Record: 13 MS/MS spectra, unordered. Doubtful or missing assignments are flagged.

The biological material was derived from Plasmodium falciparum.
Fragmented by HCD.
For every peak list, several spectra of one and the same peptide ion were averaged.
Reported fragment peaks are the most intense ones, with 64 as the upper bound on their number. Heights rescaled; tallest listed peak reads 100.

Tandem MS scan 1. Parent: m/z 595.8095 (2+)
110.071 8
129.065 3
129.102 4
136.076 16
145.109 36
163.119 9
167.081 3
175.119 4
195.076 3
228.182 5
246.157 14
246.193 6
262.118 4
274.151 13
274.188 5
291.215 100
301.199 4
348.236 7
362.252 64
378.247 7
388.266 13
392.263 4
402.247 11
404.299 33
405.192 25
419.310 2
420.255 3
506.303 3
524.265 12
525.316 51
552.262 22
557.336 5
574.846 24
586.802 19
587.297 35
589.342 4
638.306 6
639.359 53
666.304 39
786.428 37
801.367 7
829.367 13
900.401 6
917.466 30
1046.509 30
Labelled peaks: 291.215 is y1; 362.252 is y2; 639.359 is y4; 525.316 is y3; 666.304 is b4; 786.428 is y5; 145.109 is tag ion; 587.297 is parent-17^2+; 917.466 is y6; 405.192 is b2; 552.262 is b3; 586.802 is parent-18^2+; 136.076 is imm. Y; 246.157 is a1; 829.367 is b5; 274.151 is b1; 524.265 is a3; 801.367 is a5; 638.306 is a4; 900.401 is b6; 274.188 is y1-17; 262.118 is int(FN)
Peptide: (+144.10)-EMFNYAK(+144.10)
Estimated probability: 99%
Bonds covered: 6 of 6 | Residues the ladder does not order: none

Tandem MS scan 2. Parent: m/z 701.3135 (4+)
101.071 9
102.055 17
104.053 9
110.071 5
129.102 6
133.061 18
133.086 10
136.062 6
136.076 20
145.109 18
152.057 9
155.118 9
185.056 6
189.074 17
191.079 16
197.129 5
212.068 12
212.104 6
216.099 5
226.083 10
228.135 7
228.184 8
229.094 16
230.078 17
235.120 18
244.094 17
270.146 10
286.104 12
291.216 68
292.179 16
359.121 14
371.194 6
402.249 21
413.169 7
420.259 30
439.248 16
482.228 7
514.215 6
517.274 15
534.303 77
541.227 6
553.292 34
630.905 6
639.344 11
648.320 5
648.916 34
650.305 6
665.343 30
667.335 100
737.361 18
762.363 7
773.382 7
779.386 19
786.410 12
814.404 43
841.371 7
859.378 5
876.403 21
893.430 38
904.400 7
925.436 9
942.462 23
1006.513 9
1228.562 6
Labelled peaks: 667.335 is b4; 534.303 is y3; 291.216 is y1; 814.404 is b5; 893.430 is y6; 553.292 is b3; 420.259 is y2; 665.343 is y4; 942.462 is b6; 402.249 is y2-18; 876.403 is y6-17; 779.386 is y5; 145.109 is tag ion; 244.094 is int(NE); 102.055 is imm. E; 230.078 is int(DN); 439.248 is b2; 229.094 is int(NN); 292.179 is b1; 517.274 is y3-17; 359.121 is int(DNE); 786.410 is a5; 639.344 is a4; 226.083 is int(NE-18); 101.071 is imm. Q; 1006.513 is y7; 925.436 is b6-17; 104.053 is imm. M; 228.135 is int(IN); 762.363 is y5-17; 650.305 is b4-17; 648.320 is y4-17; 216.099 is int(NE-28)
Peptide: (+144.10)-FFNNFQTDS(+79.97)IDNEINNMNEK(+144.10)
Estimated probability: 80%
Close rivals: (+144.10)-FFNNFQT(+79.97)DSIDNEINNMNEK(+144.10), 20%
The site of the modification is ambiguous.

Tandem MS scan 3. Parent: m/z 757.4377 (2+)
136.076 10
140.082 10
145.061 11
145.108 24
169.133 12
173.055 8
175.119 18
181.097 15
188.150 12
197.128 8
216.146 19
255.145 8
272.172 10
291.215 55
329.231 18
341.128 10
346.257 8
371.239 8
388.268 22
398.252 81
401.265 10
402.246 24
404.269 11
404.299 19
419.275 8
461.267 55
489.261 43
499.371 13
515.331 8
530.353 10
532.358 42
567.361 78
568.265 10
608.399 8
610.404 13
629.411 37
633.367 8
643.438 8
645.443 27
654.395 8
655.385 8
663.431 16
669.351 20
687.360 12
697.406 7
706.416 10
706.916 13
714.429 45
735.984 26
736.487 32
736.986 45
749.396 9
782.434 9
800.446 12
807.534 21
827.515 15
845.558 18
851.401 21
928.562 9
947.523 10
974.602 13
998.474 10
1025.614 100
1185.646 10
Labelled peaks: 1025.614 is y9; 567.361 is y5; 461.267 is a3; 714.429 is y6; 489.261 is b3; 145.108 is tag ion; 669.351 is b5-18; 216.146 is b1; 175.119 is y1; 329.231 is b2; 827.515 is y7; 687.360 is b5; 188.150 is a1; 800.446 is b6; 947.523 is b7; 1185.646 is y10; 272.172 is y2; 928.562 is y8; 782.434 is b6-18; 255.145 is y2-17; 655.385 is int(PTIFPV); 371.239 is y3; 697.406 is y6-17
Peptide: (+144.10)-ALC(+57.02)PTIFPVVPR
Estimated probability: 99%
Bonds covered: 10 of 11 | Residues the ladder does not order: P8-V9

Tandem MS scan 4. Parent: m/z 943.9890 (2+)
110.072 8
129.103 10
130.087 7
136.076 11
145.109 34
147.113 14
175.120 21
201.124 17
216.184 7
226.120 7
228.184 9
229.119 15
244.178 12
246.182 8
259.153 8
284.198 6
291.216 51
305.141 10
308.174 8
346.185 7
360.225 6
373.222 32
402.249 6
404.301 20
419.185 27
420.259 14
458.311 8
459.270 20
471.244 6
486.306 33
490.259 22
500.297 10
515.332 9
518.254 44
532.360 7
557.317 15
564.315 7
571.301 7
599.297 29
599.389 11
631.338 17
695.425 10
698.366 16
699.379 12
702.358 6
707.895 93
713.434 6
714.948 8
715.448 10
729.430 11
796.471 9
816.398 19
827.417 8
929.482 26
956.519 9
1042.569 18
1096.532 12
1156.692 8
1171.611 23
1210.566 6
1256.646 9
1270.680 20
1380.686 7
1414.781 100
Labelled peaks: 291.216 is y1; 518.254 is b3; 145.109 is tag ion; 419.185 is b2; 490.259 is a3; 404.301 is y2; 631.338 is b4; 136.076 is imm. Y; 305.141 is b1; 695.425 is y4; 515.332 is y3-17; 1256.646 is y9; 796.471 is y5; 532.360 is y3
Peptide: (+144.10)-C(+57.02)NVISNC(+57.02)VTYQIK(+144.10)
Estimated probability: 99%
Bonds covered: 9 of 12 | Residues the ladder does not order: S5-V8

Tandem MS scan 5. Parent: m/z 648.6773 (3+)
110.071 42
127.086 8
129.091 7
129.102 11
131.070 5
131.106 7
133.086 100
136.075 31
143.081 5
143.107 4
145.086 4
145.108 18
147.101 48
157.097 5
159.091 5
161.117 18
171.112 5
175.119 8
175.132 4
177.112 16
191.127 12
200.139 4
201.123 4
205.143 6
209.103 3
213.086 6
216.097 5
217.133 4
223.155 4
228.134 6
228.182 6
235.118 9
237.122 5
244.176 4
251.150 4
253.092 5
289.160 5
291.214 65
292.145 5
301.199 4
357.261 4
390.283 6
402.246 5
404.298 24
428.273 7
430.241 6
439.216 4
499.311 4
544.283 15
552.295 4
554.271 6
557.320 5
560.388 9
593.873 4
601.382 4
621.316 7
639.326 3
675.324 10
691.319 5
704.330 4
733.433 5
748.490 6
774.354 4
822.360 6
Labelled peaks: 291.214 is y1; 404.298 is y2; 145.108 is tag ion; 544.283 is b4; 675.324 is b5; 560.388 is y4; 822.360 is b6; 430.241 is b3; 289.160 is a2; 402.246 is a3
Peptide: (+144.10)-DGINMM(+15.99)FTNISGVIK(+144.10)
Estimated probability: 50%
Close rivals: (+144.10)-DGINM(+15.99)MFTNISGVIK(+144.10), 45%
The site of the modification is ambiguous.

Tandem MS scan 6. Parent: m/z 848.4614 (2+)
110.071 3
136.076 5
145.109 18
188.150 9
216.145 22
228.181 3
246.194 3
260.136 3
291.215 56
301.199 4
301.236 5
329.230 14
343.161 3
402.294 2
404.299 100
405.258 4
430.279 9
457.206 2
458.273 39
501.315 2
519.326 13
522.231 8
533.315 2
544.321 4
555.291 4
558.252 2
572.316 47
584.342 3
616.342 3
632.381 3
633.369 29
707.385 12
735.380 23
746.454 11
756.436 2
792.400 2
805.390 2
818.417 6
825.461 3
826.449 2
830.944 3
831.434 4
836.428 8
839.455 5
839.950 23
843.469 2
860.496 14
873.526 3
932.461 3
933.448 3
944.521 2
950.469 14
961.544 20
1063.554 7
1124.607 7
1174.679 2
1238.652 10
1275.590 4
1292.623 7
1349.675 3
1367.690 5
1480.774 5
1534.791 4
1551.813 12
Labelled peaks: 404.299 is y2; 291.215 is y1; 572.316 is b4; 458.273 is b3; 633.369 is y4; 735.380 is b5; 839.950 is parent-17^2+; 216.145 is b1; 961.544 is y7; 145.109 is tag ion; 860.496 is y6; 950.469 is b7; 329.230 is b2; 519.326 is y3; 707.385 is a5; 746.454 is y5; 1238.652 is y9; 430.279 is a3; 188.150 is a1; 836.428 is b6; 1124.607 is y8; 1292.623 is b10; 1063.554 is b8; 818.417 is b6-18; 136.076 is imm. Y; 839.455 is parent-18^2+; 1367.690 is y10; 301.236 is a2; 1480.774 is y11; 1275.590 is b10-17; 555.291 is b4-17; 544.321 is a4; 1349.675 is y10-18; 616.342 is y4-17; 932.461 is b7-18; 343.161 is int(IND); 933.448 is b7-17; 843.469 is y6-17; 457.206 is int(NIND); 501.315 is y3-18; 944.521 is y7-17
Peptide: (+144.10)-ALENYTNINDIK(+144.10)
Estimated probability: 99%
Bonds covered: 11 of 11 | Residues the ladder does not order: none

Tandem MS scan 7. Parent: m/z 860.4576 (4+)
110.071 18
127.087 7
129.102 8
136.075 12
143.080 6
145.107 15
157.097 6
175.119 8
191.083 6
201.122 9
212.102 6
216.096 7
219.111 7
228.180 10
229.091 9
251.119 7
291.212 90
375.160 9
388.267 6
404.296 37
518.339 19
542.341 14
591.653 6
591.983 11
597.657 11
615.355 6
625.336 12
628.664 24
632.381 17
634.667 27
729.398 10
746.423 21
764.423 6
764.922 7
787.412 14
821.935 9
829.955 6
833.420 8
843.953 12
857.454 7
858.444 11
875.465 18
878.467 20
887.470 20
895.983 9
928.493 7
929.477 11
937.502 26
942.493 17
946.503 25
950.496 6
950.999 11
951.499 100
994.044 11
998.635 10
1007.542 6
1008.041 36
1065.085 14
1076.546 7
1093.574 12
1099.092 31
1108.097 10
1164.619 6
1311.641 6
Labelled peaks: 951.499 is b14^2+; 291.212 is y1; 404.296 is y2; 1008.041 is b15^2+; 1099.092 is b17-18^2+; 634.667 is b14^3+; 946.503 is b6; 746.423 is y5; 878.467 is b13-18^2+; 887.470 is b13^2+; 518.339 is y3; 875.465 is y6; 632.381 is y4; 942.493 is b14-18^2+; 145.107 is tag ion; 787.412 is b11^2+; 1093.574 is y8; 843.953 is b12^2+; 929.477 is b6-17; 591.983 is b13^3+; 858.444 is y6-17; 1108.097 is b17^2+; 729.398 is y5-17; 201.122 is int(IS); 229.091 is int(NN); 375.160 is b2; 833.420 is b5; 928.493 is b6-18; 219.111 is int(FA); 216.096 is int(SQ); 1076.546 is y8-17; 857.454 is y6-18; 1164.619 is b18-18^2+; 615.355 is y4-17; 1311.641 is y10
Peptide: (+144.10)-DDK(+144.10)GEITC(+57.02)RPIISQILSMFAENNNLK(+144.10)
Estimated probability: 99%
Bonds covered: 17 of 25 | Residues the ladder does not order: D1-D2, K3-E5, T7-I11, F19-A20

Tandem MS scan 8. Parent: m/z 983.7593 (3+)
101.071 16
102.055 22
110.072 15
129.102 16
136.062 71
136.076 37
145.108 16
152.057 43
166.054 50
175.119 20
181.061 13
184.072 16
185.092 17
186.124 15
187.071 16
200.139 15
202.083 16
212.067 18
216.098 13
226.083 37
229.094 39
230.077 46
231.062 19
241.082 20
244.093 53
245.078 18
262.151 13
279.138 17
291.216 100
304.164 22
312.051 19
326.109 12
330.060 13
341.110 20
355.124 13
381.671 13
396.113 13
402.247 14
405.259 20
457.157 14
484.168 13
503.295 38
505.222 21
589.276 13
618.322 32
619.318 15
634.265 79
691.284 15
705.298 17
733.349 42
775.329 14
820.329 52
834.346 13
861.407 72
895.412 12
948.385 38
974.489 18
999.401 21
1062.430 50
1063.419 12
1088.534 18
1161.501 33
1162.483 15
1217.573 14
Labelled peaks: 634.265 is b4; 861.407 is y7; 820.329 is b6; 1062.430 is b8; 230.077 is int(GGD); 733.349 is y6; 229.094 is int(NGG); 503.295 is y4; 948.385 is b7; 1161.501 is b9; 618.322 is y5; 102.055 is imm. E; 505.222 is b3; 175.119 is y1; 1088.534 is y9; 974.489 is y8; 101.071 is imm. Q; 145.108 is tag ion; 691.284 is b5; 619.318 is y5 isotope; 1217.573 is y10; 262.151 is y2; 1063.419 is b8 isotope
Peptide: (+144.10)-DNMEGEQNVNGGDNNENIQDDQLSR
Estimated probability: 99%
Bonds covered: 16 of 24 | Residues the ladder does not order: D1-M3, N10-N15, Q22-L23

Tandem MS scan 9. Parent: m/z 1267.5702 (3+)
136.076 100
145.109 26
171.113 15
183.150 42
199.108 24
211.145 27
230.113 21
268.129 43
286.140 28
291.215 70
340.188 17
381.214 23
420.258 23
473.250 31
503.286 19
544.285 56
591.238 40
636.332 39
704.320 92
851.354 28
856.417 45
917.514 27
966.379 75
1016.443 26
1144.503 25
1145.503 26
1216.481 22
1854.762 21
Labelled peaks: 136.076 is imm. Y; 704.320 is b5; 966.379 is b7; 291.215 is y1; 856.417 is y6; 268.129 is int(PTS-18); 183.150 is int(IP-28); 591.238 is b4; 636.332 is y4; 286.140 is int(PTS); 851.354 is b6; 211.145 is int(IP); 145.109 is tag ion; 1016.443 is y7; 1145.503 is y9 isotope; 1144.503 is y9; 199.108 is int(PT); 420.258 is y2; 1216.481 is b9; 340.188 is int(PIE); 171.113 is int(PT-28)
Peptide: (+144.10)-DSDEIM(+15.99)DYSYIPTSIYTPIEYGAC(+57.02)GYSEEK(+144.10)
Estimated probability: 90%
Bonds covered: 11 of 29 | Residues the ladder does not order: D1-E4, Y8-S9, Y10-Y21, G22-A23, G25-Y26, S27-E28

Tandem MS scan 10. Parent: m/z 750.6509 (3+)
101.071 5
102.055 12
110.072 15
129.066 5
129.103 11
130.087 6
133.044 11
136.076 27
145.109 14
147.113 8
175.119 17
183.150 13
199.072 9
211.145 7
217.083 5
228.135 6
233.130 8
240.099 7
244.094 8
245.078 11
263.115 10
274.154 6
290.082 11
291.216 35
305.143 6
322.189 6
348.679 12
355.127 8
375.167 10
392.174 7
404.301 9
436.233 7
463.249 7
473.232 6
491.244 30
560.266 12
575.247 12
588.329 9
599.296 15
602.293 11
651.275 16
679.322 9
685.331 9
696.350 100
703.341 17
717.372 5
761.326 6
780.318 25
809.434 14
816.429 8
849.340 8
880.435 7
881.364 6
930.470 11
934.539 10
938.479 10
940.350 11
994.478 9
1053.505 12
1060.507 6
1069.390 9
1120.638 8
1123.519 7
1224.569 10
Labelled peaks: 696.350 is y5; 491.244 is b3; 136.076 is imm. Y; 780.318 is b5; 175.119 is y1; 651.275 is b4; 599.296 is y4; 145.109 is tag ion; 809.434 is y6; 183.150 is int(IP-28); 348.679 is y5^2+; 102.055 is imm. E; 1053.505 is y8; 133.044 is imm. C(cam); 290.082 is int(C(+57.02)E); 245.078 is int(DE); 940.350 is b6; 938.479 is y7; 375.167 is int(PYN); 679.322 is y5-17; 1069.390 is b7; 244.094 is int(QD); 436.233 is y3; 392.174 is b2; 211.145 is int(IP); 463.249 is a3; 473.232 is b3-18; 322.189 is y2; 305.143 is b1; 101.071 is imm. Q; 217.083 is int(DE-28)
Peptide: (+144.10)-C(+57.02)SVC(+57.02)EC(+57.02)EQDEIPYNFR
Estimated probability: 99%
Bonds covered: 15 of 15 | Residues the ladder does not order: none

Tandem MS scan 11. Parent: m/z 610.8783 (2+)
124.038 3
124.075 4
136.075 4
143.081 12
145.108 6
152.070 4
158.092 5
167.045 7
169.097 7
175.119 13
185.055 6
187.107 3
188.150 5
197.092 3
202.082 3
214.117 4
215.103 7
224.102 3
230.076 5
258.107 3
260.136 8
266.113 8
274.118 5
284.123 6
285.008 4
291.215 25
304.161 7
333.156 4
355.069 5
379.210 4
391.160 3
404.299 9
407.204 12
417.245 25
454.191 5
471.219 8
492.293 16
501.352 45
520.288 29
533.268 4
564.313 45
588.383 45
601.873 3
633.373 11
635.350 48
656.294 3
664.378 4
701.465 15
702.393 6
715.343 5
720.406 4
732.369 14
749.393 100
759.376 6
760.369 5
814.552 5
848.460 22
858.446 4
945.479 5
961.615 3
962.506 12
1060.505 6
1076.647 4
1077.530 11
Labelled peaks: 501.352 is y3; 588.383 is y4; 520.288 is b3; 291.215 is y1; 492.293 is a3; 701.465 is y5; 407.204 is b2; 633.373 is b4; 404.299 is y2; 260.136 is b1; 702.393 is b5-18; 145.108 is tag ion; 814.552 is y6; 720.406 is b5; 379.210 is a2; 601.873 is parent-18^2+; 961.615 is y7
Peptide: (+144.10)-DFLLSPLK(+144.10)
Estimated probability: 99%
Bonds covered: 7 of 7 | Residues the ladder does not order: none

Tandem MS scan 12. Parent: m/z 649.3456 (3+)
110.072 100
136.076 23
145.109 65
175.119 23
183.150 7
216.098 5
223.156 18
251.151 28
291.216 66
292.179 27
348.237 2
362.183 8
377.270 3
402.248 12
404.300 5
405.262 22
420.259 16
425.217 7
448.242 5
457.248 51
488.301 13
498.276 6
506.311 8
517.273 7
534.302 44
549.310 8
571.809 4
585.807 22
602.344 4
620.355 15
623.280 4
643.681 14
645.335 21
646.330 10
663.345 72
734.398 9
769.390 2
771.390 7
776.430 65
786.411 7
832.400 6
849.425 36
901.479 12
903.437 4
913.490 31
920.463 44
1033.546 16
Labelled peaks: 110.072 is imm. H; 663.345 is y4; 291.216 is y1; 776.430 is y5; 145.109 is tag ion; 457.248 is y6^2+; 534.302 is y3; 920.463 is b7; 849.425 is b6; 913.490 is y6; 251.151 is int(IH); 292.179 is b1; 405.262 is b2; 585.807 is b9^2+; 645.335 is y4-18; 223.156 is int(IH-28); 1033.546 is b8; 420.259 is y2; 620.355 is b4; 488.301 is b3-18; 402.248 is y2-18; 646.330 is y4-18 isotope; 734.398 is b5; 549.310 is y8^2+; 506.311 is b3; 771.390 is y12^2+; 517.273 is y3-17; 832.400 is b6-17; 216.098 is int(TN); 448.242 is y6-18^2+; 903.437 is b7-17; 602.344 is b4-18; 377.270 is a2
Peptide: (+144.10)-FITNNDAIHLENEK(+144.10)
Estimated probability: 99%
Bonds covered: 13 of 13 | Residues the ladder does not order: none

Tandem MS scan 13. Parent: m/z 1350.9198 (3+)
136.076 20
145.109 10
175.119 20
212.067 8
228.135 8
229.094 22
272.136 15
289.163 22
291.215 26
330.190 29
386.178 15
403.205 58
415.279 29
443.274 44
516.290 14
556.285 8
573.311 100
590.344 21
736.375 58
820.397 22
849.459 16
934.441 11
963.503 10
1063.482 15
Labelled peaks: 573.311 is y5; 403.205 is y3; 736.375 is y6; 443.274 is b3; 415.279 is a3; 330.190 is b2; 289.163 is y2; 229.094 is int(NN); 820.397 is b6; 590.344 is b4; 175.119 is y1; 136.076 is imm. Y; 849.459 is y7; 1063.482 is b8; 386.178 is y3-17; 272.136 is y2-17; 516.290 is y4; 934.441 is b7; 145.109 is tag ion; 963.503 is y8; 228.135 is int(NI); 556.285 is y5-17
Peptide: (+144.10)-ANIFDDNENMQNTNNYIDNNSNNC(+57.02)NNLYGINNR
Estimated probability: 90%
Bonds covered: 14 of 32 | Residues the ladder does not order: A1-N2, N9-N25